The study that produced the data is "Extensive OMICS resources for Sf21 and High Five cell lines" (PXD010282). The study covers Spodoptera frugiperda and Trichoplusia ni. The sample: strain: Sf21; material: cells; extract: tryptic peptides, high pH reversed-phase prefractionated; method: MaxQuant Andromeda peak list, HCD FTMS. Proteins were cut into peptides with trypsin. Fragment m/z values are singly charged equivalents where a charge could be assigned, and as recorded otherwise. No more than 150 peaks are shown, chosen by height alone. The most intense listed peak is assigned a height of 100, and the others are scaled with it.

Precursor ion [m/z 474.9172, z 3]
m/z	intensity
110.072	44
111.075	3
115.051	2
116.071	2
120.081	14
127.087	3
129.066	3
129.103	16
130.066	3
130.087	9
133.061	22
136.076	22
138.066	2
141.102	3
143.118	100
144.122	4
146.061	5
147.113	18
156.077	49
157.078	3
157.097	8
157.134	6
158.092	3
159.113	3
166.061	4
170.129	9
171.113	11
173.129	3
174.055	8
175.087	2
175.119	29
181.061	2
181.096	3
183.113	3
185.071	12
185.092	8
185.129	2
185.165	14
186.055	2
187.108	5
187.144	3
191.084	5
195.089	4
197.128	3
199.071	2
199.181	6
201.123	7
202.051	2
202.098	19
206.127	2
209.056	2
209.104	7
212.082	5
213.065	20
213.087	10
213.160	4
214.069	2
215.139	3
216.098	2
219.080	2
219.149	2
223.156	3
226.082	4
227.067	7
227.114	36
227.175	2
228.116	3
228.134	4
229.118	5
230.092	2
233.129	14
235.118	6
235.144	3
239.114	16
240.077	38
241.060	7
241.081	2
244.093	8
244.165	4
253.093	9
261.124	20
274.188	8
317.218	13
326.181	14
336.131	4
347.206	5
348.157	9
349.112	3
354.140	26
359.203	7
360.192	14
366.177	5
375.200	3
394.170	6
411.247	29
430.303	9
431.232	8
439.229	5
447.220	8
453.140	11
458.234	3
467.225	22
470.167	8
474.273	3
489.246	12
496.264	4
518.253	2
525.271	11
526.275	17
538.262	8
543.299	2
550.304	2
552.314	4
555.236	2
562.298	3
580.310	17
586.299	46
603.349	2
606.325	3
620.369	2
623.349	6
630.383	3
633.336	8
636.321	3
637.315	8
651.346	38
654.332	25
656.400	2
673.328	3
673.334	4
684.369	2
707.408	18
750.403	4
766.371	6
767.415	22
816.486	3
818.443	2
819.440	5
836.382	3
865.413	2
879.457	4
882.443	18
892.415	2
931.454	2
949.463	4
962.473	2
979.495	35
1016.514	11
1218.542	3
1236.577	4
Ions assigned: 156.077 y_1+ +H; 227.114 y_2+ +A; 326.181 y_3+ +V; 489.246 y_4+ +Y; 586.299 y_5+ +P; 673.334 y_6+ +S; 239.114 b_2+ +TH; 354.140 b_3+ +D; 467.225 b_4+ +L; 580.310 b_5+ +L; 651.346 b_6+ +A; 138.066 y_1-H2O+; 209.104 y_2-H2O+; 336.131 b_3-H2O+; 562.298 b_5-H2O+; 633.336 b_6-H2O+; 819.440 b_8-H2O+; 439.229 a_4+; 552.314 a_5+; 623.349 a_6+; 348.157 SPY internal; 360.192 PYV internal; 366.177 HDL internal; 431.232 PYVA internal; 110.072 imm(H); 136.076 imm(Y); 111.075 imm(H) 13C; 157.078 y_1+ 13C; 228.116 y_2+ 13C
Peptide: THDLLAVSPYVAH
Probability: 99%
Close rivals: -
Modified residues: none | Chemical formula: C65H99N17O19 | Theoretical neutral mass: 1421.7303 Da | Precursor mass error: -0.4 ppm | Neutral mass: 1421.730 Da | Cleavage: one end was not made by the enzyme